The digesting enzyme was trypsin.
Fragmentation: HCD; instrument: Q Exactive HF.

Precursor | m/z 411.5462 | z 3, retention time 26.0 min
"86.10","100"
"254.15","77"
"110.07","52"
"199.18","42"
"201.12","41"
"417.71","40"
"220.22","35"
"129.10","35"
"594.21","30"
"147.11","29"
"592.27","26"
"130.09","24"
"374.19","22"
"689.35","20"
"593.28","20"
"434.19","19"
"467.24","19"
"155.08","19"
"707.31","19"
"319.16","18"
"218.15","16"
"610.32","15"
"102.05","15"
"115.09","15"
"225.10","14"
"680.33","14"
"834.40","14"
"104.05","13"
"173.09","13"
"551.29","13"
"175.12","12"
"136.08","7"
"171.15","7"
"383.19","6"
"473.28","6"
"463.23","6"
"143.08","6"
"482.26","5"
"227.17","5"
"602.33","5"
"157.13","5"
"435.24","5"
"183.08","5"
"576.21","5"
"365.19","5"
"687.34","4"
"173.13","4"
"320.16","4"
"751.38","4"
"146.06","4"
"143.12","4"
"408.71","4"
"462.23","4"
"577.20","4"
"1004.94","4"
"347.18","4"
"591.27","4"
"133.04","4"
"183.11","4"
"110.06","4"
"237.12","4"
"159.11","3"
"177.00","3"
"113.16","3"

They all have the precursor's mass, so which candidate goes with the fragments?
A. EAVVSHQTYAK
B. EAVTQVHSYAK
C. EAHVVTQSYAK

Choice A (EAVVSHQTYAK).

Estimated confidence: almost certain, 99%
Matched peaks:
102.05: a1
110.07: Imm-H
129.10: y1-H2O
130.09: y1-NH3
136.08: Imm-Y
147.11: y1
173.09: a2
183.08: b2-H2O
201.12: y2-NH3
218.15: y2
365.19: y6-H2O²⁺
374.19: y6²⁺
408.71: y7-H2O²⁺
417.71: y7²⁺
467.24: y8²⁺
482.26: y4
593.28: y5-NH3
610.32: y5
751.38: b7
834.40: y7